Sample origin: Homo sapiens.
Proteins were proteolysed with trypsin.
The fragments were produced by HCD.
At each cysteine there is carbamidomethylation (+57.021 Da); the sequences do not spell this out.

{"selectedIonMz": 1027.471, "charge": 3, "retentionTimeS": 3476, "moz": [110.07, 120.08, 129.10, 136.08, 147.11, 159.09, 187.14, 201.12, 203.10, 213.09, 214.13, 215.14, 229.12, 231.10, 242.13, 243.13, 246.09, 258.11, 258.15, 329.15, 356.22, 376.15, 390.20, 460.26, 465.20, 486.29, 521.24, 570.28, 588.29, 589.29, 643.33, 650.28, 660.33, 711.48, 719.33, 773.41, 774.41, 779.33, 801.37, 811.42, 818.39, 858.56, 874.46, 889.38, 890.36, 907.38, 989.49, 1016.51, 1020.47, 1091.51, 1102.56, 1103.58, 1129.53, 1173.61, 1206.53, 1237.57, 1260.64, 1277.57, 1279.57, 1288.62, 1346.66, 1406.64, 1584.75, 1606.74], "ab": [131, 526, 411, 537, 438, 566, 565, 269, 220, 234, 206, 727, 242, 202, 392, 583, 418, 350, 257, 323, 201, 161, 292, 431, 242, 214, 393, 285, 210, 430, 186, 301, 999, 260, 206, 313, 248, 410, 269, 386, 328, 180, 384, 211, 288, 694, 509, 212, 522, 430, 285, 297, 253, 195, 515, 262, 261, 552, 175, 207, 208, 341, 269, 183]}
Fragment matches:
907.38	y7
1277.57	y11
1020.47	y8
1206.53	y10
147.11	y1
1091.51	y9
246.09	b2
129.10	y1-18
779.33	y6
521.24	y4
258.11	internal-ADA
1406.64	y12
818.39	b7
329.15	internal-QEA
650.28	y5
390.20	y3
890.36	y7-17
801.37	b7-17
258.15	y2-18
1129.53	b10-18
889.38	y7-18
588.29	b5
719.33	b6
Best candidate: MNLQTMVDTLQEAAQEADAIQEEMNEK
Conf.: very strong
Lower-ranked matches: none in contention
Molecular formula: C125H206N34O50S3
Calculated mass: 3079.3784 Da
Intensity explained: 39%